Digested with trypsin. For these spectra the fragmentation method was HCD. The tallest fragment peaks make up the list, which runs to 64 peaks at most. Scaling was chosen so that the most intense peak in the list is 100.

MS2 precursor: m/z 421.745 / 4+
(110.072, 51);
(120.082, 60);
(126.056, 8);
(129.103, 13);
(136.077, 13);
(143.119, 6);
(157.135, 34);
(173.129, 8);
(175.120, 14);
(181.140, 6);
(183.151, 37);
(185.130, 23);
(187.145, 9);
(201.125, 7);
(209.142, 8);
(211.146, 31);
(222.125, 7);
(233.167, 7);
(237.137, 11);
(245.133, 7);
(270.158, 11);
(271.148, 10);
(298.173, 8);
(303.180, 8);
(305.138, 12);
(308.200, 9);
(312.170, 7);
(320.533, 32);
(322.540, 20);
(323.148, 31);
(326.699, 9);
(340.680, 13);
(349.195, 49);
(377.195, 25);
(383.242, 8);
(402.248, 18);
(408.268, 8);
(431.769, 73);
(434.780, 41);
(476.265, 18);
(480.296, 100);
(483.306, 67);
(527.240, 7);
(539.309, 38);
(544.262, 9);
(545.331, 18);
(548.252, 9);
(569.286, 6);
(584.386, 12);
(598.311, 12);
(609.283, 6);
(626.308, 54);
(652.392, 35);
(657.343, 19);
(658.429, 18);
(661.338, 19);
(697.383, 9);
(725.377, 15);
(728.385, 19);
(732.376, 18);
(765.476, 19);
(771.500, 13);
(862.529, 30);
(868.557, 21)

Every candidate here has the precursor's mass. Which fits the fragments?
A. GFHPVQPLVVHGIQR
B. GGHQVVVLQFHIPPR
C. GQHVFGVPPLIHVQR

C, peptide GQHVFGVPPLIHVQR. b and y ions that find a matching peak: 2 for A, 1 for B and 17 for C.

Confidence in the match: near certain, 99%
Peak identities: 110.072 = immonium H, 120.082 = immonium F, 175.120 = y1, 183.151 = int PL-CO, 209.142 = int HV-CO, 211.146 = int PL, 237.137 = int HV, 270.158 = y4^2, 303.180 = y2, 305.138 = b3-H2O, 308.200 = int PPL, 320.533 = y8^3, 323.148 = b3, 326.699 = y5^2, 383.242 = y6^2, 402.248 = y3, 431.769 = y7^2, 480.296 = y8^2, 539.309 = y4, 569.286 = b5, 598.311 = a6, 609.283 = b6-NH3, 626.308 = b6, 652.392 = y5, 697.383 = a7, 725.377 = b7, 765.476 = y6, 862.529 = y7